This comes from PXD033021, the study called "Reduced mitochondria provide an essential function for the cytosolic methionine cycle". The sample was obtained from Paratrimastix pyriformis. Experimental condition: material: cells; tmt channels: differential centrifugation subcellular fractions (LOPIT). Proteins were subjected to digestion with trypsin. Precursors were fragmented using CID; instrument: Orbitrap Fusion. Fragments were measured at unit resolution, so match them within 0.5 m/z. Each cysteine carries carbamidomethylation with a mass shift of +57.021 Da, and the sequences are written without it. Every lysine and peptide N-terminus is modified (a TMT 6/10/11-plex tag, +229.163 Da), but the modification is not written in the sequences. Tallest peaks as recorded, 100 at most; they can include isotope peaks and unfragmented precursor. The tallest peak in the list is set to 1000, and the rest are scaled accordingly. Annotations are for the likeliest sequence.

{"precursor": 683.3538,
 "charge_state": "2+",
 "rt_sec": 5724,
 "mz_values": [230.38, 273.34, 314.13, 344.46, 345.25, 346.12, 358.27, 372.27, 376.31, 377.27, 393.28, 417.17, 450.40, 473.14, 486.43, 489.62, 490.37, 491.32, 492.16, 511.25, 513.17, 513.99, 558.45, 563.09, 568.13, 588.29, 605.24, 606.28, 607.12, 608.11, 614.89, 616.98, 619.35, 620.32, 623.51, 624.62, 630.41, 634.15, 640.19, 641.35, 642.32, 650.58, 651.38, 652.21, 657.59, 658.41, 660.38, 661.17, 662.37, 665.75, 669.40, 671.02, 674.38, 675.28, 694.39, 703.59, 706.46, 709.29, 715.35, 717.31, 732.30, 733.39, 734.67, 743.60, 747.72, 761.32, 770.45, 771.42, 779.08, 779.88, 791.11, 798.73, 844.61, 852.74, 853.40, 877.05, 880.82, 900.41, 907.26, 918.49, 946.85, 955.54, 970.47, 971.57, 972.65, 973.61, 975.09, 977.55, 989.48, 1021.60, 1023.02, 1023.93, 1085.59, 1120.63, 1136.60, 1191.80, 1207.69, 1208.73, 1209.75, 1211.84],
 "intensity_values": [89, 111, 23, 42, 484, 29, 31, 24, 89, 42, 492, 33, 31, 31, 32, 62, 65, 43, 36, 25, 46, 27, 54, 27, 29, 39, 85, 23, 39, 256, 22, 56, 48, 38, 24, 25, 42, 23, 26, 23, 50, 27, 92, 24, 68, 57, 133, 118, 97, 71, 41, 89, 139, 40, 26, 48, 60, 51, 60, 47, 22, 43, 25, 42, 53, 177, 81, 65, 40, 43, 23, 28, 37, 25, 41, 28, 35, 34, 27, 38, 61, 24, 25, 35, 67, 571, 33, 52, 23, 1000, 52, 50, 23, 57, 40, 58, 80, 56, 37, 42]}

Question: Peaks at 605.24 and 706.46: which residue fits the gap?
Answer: Delta = 101.22; match: threonine (T) (residue mass 101.05).

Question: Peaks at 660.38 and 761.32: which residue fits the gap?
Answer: The two peaks differ by 100.94; this matches threonine (T), residue mass 101.05.

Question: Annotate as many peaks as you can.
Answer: 393.28 [y3 +FAR], 605.24 [y5 +PD], 706.46 [y6 +T], 853.40 [y7 +F], 1021.60 [y9 +PA], 345.25 [b1 +D], 660.38 [b4 +PAF], 761.32 [b5 +T], 973.61 [b7 +PD], 1120.63 [b8 +F], 376.31 [y3-NH3], 588.29 [y5-NH3], 642.32 [b4-H2O], 955.54 [b7-H2O], 674.38 [precursor-H2O++], 606.28 [y5 isotope]

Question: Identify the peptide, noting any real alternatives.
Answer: DPAFTPDFAR [secure, 99%]